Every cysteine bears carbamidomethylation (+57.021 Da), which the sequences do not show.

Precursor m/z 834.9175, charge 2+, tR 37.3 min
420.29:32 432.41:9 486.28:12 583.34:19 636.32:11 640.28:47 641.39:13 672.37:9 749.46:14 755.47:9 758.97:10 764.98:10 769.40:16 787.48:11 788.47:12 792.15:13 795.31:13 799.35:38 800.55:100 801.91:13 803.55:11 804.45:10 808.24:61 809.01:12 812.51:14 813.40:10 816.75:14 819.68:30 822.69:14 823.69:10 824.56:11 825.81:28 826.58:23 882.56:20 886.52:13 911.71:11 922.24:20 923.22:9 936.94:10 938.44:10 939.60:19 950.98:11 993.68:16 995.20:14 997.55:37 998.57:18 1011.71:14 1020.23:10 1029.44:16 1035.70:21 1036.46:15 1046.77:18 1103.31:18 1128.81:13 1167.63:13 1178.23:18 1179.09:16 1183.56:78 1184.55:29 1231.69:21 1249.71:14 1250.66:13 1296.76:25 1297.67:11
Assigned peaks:
420.29,y3
486.28,b5
583.34,y4
640.28,y5
641.39,y5 isotope
672.37,b6
769.40,y6
787.48,b7
882.56,y7 or b8-H2O
997.55,y8
998.57,y8 isotope
1029.44,b9
1183.56,y9
1184.55,y9 isotope
1231.69,b11-H2O
1249.71,b11
1250.66,b11 isotope
1296.76,y10
1297.67,y10 isotope
Candidate sequences:
* TASILWDLEGYSWK - almost certain, 99%
Modified residues: none
Molecular formula: C79H113N17O23
Calculated monoisotopic mass: 1667.8195 Da
Precursor error: +0.6 ppm
Bonds covered: 8 of 13
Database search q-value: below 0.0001
Precursor neutral mass: 1667.820 Da

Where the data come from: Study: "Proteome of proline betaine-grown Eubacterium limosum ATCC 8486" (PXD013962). The sample originates from Eubacterium limosum. The sample: strain: ATCC 8486; material: cells; medium: defined medium with 50 mM proline betaine; treatment: growth substrate proline betaine. Enzyme: trypsin. These spectra were measured on Orbitrap Fusion. Fragments were measured at unit resolution, so match them within 0.5 m/z.